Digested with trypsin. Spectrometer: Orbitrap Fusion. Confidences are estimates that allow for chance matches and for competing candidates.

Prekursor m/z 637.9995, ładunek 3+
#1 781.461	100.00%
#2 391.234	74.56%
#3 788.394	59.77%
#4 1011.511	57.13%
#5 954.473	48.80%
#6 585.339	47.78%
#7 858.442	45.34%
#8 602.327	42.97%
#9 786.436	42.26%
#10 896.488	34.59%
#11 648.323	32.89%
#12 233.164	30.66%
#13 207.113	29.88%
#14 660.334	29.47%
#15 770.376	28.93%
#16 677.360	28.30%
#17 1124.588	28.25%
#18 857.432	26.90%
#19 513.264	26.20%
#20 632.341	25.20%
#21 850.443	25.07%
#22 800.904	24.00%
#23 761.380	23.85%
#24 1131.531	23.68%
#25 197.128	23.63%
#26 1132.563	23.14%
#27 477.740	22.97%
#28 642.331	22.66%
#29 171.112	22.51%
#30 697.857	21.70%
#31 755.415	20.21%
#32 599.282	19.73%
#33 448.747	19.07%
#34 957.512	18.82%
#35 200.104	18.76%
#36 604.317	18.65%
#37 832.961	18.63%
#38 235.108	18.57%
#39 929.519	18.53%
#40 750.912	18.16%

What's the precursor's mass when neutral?
Neutral mass: 1910.977 Da; formula: (m/z − 1.00728) × 3.

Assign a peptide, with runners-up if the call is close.
TPINSFQLDDPVFYKK
Estimated confidence: 98%
Lower-ranked matches: -

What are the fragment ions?
a2 = 171.112, PV internal = 197.128, SF-CO internal = 207.113, SF internal = 235.108, y6^2 = 391.234, y7^2 = 448.747, b5 = 513.264, y4 = 585.339, y15^3 = 604.317, a6 = 632.341, b6 = 660.334, b7-H2O = 770.376, y6 = 781.461, b7 = 788.394, y13^2 = 800.904, y7 = 896.488, y8 = 1011.511, y9 = 1124.588, b10 = 1131.531